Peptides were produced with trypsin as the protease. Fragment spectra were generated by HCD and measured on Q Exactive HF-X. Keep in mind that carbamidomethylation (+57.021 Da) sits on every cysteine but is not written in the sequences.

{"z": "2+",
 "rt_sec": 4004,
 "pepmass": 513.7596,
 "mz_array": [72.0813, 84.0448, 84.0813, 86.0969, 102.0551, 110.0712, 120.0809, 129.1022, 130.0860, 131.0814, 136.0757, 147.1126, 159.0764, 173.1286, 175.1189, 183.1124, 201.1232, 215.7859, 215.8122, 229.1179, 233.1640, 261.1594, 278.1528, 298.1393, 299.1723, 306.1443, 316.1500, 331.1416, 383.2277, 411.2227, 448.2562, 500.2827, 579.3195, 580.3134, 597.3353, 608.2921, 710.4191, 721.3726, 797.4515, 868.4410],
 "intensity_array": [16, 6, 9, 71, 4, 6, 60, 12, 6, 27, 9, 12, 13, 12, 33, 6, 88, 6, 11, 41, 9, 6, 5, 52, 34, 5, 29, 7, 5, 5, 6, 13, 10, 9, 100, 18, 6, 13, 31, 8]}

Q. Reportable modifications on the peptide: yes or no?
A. Negative.

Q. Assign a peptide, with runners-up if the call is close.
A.
  SAFLCGIMK | 99%

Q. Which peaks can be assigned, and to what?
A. 86.0969 imm L/I; 120.0809 imm F; 131.0814 a2; 608.2921 y5; 721.3726 y6; 159.0764 b2; 129.1022 y1-H2O; 147.1126 y1; 84.0813 imm K-NH3; 868.4410 y7; 331.1416 int LCG; 130.0860 y1-NH3; 448.2562 y4; 278.1528 y2; 306.1443 b3

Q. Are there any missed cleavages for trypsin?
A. There are none.

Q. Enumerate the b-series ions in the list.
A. b2 and b3.

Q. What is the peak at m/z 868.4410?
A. m/z 868.4410 is identified as y7, representing the last 7 residues (FLCGIMK), charge 1+.